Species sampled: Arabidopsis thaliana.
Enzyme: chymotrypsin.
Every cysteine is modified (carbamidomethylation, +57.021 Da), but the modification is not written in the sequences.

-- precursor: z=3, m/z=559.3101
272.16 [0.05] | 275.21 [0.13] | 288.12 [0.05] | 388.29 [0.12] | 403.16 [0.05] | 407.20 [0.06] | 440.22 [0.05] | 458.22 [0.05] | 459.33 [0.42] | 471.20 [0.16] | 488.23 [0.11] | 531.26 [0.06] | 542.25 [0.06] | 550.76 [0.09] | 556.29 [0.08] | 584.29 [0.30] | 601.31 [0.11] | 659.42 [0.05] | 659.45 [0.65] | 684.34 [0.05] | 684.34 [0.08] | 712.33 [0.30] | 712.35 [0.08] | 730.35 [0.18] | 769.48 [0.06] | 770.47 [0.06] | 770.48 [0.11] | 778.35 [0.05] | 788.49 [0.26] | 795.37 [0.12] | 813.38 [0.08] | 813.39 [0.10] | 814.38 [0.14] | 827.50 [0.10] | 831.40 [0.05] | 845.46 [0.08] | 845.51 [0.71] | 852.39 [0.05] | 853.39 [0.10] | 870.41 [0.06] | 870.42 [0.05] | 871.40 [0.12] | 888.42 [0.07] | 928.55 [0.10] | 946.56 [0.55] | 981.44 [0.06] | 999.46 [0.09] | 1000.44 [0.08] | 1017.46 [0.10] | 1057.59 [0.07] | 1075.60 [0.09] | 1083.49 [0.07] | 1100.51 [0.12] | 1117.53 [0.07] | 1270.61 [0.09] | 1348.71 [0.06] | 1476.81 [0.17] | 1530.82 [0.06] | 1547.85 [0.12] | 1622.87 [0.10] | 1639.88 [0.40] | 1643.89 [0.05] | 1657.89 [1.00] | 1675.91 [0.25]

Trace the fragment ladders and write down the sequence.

Precursor m/z = 559.3101, charge = 3+, neutral mass = 1674.908 Da.

y series, C-terminal end first, starting from the mass of water plus a proton (19.018):
y2 275.21: +256.19 = a mass that would fit K + K
y3 388.29: +113.08 = L/I
y4 459.33: +71.04 = A
y6 659.45: +200.12 = maybe L/I + S, or T + V; order not shown
y7 788.49: +129.04 = E
y8 845.51: +57.02 = G
y9 946.56: +101.05 = T
y10 1075.60: +129.04 = E
y12 1348.71: +273.11 = maybe C(+57.02) + L/I, or S + W; order not shown
y13 1476.81: +128.10 = K
y14 1547.85: +71.04 = A
Intact peptide (MH+) less the final y ion: 128.07 = Q

Take a proton (1.007) as the start and read the b series from the N-terminus:
b? 488.23: +487.22 = a gap of unknown composition
b? 601.31: +113.08 = L/I
b? 730.35: +129.04 = E
b? 831.40: +101.05 = T
b? 888.42: +57.02 = G
b? 1017.46: +129.04 = E

Across the two ladders, b 488.23 to the complement of y 1348.71: 160.02 = C(+57.02)

Result: QAKCLETGE<gap 200.12>AL<gap 256.19>, incomplete where a mass is shown. Each L may be isoleucine.

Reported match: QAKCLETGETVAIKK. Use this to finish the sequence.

TV accounts for the 200.12 gap (calc. 200.116).
KK accounts for the 256.19 gap (calc. 256.190).
Whole peptide: calculated 1674.897 Da, measured 1674.908.

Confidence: 99%
Annotated peaks:
- 275.21: y2
- 388.29: y3
- 459.33: y4
- 659.45: y6
- 788.49: y7
- 845.51: y8
- 946.56: y9
- 1075.60: y10
- 1348.71: y12
- 1476.81: y13
- 1547.85: y14
- 488.23: b4
- 601.31: b5
- 730.35: b6
- 831.40: b7
- 888.42: b8
- 1017.46: b9
- 770.48: y7-H2O
- 827.50: y8-H2O
- 928.55: y9-H2O
- 1057.59: y10-H2O
- 1530.82: y14-NH3
- 471.20: b4-NH3
- 584.29: b5-NH3
- 712.35: b6-H2O
- 813.39: b7-H2O
- 814.38: b7-NH3
- 407.20: b7-H2O++
- 870.42: b8-H2O
- 871.40: b8-NH3
- 999.46: b9-H2O
- 1000.44: b9-NH3
- 1100.51: b10-H2O
- 550.76: b10-H2O++
- 1270.61: b12-H2O
- 1675.91: precursor
- 272.16: int. TVA
- 288.12: int. ETG
- 403.16: int. CLE
- 531.26: int. KCLE